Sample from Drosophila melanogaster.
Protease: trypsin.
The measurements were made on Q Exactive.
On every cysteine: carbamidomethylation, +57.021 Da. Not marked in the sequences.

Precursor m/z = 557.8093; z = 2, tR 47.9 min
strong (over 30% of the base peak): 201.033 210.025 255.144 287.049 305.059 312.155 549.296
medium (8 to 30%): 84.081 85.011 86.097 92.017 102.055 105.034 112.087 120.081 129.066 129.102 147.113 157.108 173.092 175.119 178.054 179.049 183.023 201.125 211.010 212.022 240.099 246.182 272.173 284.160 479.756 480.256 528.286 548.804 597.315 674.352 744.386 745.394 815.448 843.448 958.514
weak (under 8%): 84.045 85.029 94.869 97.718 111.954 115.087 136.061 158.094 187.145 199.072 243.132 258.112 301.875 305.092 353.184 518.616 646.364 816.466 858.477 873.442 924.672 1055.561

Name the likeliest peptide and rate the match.
1) RPTNQFVPR (0.99)

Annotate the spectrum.
Imm-Q-NH3 at 84.045 | Imm-R-NH3 at 112.087 | Imm-F at 120.081 | y1-H2O at 157.108 | y1-NH3 at 158.094 | y1 at 175.119 | y2-NH3 at 255.144 | y2 at 272.173 | y8^2 at 479.756 | y8^2 isotope at 480.256 | prec-H2O^2 at 548.804 | prec-NH3^2 at 549.296 | b5 at 597.315 | y5 at 646.364 | b6 at 744.386 | a7 at 815.448 | b7 at 843.448 | y8 at 958.514

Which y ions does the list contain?
y1, y2, y5 and y8.

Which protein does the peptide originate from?
Casein kinase II subunit beta (CkIIbeta, P08182), residues 178 to 186; the same sequence is also encoded elsewhere (other genes: 1).

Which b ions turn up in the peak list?
b5, b6 and b7.

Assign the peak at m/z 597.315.
The peak at m/z 597.315 is b5: the first 5 residues (RPTNQ), charge 1+.